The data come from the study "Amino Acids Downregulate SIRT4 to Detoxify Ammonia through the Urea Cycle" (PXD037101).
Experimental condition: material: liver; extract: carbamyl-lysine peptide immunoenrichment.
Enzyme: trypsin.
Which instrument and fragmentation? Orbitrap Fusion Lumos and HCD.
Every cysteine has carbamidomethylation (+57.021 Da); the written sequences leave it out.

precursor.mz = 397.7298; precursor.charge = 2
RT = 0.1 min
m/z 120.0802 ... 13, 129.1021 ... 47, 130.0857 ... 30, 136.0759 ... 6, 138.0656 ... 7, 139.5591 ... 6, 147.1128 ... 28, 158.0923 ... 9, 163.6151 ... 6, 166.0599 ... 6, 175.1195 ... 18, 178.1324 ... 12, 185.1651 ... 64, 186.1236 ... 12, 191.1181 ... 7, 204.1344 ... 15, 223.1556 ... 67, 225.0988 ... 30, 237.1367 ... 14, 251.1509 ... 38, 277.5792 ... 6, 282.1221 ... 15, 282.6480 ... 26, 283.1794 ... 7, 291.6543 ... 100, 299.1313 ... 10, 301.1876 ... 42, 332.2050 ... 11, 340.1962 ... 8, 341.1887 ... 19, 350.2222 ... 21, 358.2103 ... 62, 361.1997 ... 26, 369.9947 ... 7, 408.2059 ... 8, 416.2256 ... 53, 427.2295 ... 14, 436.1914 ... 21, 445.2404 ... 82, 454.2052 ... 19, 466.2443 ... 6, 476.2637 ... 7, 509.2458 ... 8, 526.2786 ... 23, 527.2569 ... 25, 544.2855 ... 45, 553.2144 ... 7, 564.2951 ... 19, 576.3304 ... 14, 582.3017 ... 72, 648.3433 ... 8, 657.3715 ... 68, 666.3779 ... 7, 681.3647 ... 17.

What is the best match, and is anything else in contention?
LVHSGPGK [very high]

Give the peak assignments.
147.1128 [y1+], 204.1344 [y2+], 301.1876 [y3+], 358.2103 [y4+], 445.2404 [y5+], 582.3017 [y6+], 291.6543 [y6++], 681.3647 [y7+], 341.1887 [y7++], 350.2222 [b3+], 648.3433 [b7+], 129.1021 [y1-H2O+], 130.0857 [y1-NH3+], 186.1236 [y2-H2O+], 283.1794 [y3-H2O+], 340.1962 [y4-H2O+], 427.2295 [y5-H2O+], 564.2951 [y6-H2O+], 282.6480 [y6-H2O++], 332.2050 [b3-H2O+], 476.2637 [b5-H2O+], 185.1651 [a2+], 225.0988 [int(HS)], 237.1367 [int(VH)], 282.1221 [int(HSG)]